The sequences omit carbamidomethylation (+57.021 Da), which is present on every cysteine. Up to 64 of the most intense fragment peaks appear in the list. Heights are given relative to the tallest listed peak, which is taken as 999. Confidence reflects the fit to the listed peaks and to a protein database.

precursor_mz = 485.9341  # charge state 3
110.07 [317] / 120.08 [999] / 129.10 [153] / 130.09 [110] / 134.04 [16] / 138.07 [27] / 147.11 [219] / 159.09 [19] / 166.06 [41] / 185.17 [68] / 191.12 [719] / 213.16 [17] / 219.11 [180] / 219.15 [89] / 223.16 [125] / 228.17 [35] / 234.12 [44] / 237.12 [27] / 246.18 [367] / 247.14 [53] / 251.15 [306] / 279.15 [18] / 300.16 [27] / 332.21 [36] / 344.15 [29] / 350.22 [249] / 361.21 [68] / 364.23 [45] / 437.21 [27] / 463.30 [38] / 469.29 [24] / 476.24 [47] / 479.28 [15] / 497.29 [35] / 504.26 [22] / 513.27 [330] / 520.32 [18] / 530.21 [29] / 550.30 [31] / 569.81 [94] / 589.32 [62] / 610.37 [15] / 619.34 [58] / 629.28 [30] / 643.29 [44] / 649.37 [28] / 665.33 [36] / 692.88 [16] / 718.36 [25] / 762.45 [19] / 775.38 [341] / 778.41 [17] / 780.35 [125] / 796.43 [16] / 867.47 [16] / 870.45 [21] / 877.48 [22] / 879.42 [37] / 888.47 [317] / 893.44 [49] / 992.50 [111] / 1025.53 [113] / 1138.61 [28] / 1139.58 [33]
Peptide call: AFVLHLGELDDVK (confidence 99%)
Mods: none
Calculated monoisotopic mass: 1454.7769 Da
Precursor mass error: +2.4 ppm
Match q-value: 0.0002
Measured neutral mass: 1454.780 Da
Residues whose order the peaks leave open: none
Interpreted peaks:
immonium H 110.07
immonium F 120.08
y1-18 129.10
y1-17 130.09
y1 147.11
int VL-28 185.17
a2 191.12
int VL 213.16
b2 219.11
int FV-28 219.15
int LH-28 223.16
y2-18 228.17
y2 246.18
int FV 247.14
int LH 251.15
int LGE 300.16
int LDD 344.15
int VLH 350.22
y3 361.21
int LHL 364.23
int HLGE 437.21
int VLHL 463.30
y4 476.24
int FVLH 497.29
y9-18^2 504.26
y9^2 513.27
y10^2 569.81
y5 589.32
y11^2 619.34
y12^2 692.88
y6 718.36
y7 775.38
b8 867.47
y8-18 870.45
y8 888.47
y9 1025.53
y10 1138.61

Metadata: Protein cleavage by trypsin. The measurements used Orbitrap Exploris 480 as the mass spectrometer and HCD for fragmentation.